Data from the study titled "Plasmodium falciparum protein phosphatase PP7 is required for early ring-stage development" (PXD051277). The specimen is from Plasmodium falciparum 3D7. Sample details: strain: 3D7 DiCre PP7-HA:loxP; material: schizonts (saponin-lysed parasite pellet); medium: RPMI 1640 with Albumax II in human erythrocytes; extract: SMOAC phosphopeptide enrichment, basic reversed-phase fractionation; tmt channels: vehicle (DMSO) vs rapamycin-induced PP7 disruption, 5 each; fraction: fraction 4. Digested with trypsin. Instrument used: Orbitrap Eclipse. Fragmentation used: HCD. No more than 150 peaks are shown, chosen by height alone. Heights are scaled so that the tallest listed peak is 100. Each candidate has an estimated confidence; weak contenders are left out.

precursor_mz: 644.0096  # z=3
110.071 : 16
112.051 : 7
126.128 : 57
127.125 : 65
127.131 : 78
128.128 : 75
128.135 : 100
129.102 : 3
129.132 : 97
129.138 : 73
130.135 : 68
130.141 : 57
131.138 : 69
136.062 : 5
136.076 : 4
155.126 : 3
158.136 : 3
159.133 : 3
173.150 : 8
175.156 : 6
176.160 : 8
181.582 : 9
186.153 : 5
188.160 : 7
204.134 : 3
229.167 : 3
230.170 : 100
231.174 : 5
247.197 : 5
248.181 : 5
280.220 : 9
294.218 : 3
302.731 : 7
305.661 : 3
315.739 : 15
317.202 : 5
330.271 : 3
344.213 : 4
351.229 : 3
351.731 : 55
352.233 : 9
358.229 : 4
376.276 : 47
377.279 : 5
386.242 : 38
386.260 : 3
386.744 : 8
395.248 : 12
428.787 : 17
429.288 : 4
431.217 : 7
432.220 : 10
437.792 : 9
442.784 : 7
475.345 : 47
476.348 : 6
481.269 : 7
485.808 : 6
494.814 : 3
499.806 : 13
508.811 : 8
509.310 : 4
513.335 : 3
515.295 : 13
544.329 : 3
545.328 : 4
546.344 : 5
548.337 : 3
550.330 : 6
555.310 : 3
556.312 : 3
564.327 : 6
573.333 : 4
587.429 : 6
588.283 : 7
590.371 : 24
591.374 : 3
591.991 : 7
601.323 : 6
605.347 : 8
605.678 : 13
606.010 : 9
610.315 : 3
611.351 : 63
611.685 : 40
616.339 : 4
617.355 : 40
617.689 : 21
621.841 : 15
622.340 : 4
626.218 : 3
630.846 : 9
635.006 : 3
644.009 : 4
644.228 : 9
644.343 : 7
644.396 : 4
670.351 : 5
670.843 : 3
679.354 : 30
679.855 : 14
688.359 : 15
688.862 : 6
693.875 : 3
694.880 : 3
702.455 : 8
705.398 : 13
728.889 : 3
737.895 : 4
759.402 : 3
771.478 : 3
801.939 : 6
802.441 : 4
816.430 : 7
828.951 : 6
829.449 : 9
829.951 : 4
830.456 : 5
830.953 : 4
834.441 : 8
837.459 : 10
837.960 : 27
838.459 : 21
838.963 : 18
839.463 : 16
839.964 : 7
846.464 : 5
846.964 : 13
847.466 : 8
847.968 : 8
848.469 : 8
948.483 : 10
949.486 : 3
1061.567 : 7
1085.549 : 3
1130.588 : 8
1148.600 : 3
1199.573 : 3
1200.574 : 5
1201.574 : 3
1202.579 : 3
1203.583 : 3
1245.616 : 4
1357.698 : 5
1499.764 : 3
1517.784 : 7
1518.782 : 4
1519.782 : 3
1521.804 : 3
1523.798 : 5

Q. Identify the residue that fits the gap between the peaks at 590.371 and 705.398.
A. The step is 115.027; aspartate (D) has residue mass 115.027 and matches it.

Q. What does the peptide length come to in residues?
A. The peptide has 10 residues.

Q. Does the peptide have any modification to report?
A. Yes, it is modified: a TMT 6/10/11-plex tag on the N-terminus, a TMT 6/10/11-plex tag on K1, phosphorylation on S3 and a TMT 6/10/11-plex tag on K10.

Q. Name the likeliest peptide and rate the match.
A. [TMT6plex]-K[TMT6plex]DS[Phospho]LNEDDVK[TMT6plex]
Est. probability: 99%
Could also be: none

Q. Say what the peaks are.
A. {"376.28": "y1 +K[TMT6plex]", "475.35": "y2 +V", "590.37": "y3 +D", "705.40": "y4 +D", "834.44": "y5 +E", "948.48": "y6 +N", "1061.57": "y7 +L", "587.43": "b1 +[TMT6plex]-K[TMT6plex]", "294.22": "b1 2+", "702.46": "b2 +D", "351.73": "b2 2+", "816.43": "y5-H2O", "1130.59": "y8-H3PO4", "1245.62": "y9-H3PO4", "771.48": "b3-H3PO4", "386.24": "b3-H3PO4 2+", "442.78": "b4-H3PO4 2+", "499.81": "b5-H3PO4 2+", "564.33": "b6-H3PO4 2+", "621.84": "b7-H3PO4 2+", "1357.70": "b8-H3PO4", "679.35": "b8-H3PO4 2+", "728.89": "b9-H3PO4 2+", "611.35": "parent-H3PO4 3+", "644.01": "parent 3+", "230.17": "cleaved tag", "126.13": "reporter", "127.13": "reporter", "127.13": "reporter", "128.13": "reporter", "128.14": "reporter", "129.13": "reporter", "129.14": "reporter", "130.14": "reporter", "130.14": "reporter", "131.14": "reporter", "231.17": "cleaved tag M+1", "352.23": "b2 2+ M+1", "377.28": "y1 M+1", "386.74": "b3-H3PO4 2+ M+1", "476.35": "y2 M+1", "591.37": "y3 M+1", "611.69": "parent-H3PO4 3+ M+1", "622.34": "b7-H3PO4 2+ M+1", "644.34": "parent 3+ M+1", "679.86": "b8-H3PO4 2+ M+1", "949.49": "y6 M+1"}

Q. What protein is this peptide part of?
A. Trophozoite exported protein 1 (TEX1, Q6LFN2), residues 606 to 615.

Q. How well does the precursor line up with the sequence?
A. Theory gives m/z 644.0094; the error is then +0.3 ppm.

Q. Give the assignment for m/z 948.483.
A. The identity of the m/z 948.483 peak is y6: the last 6 residues (NEDDVK), charge 1+.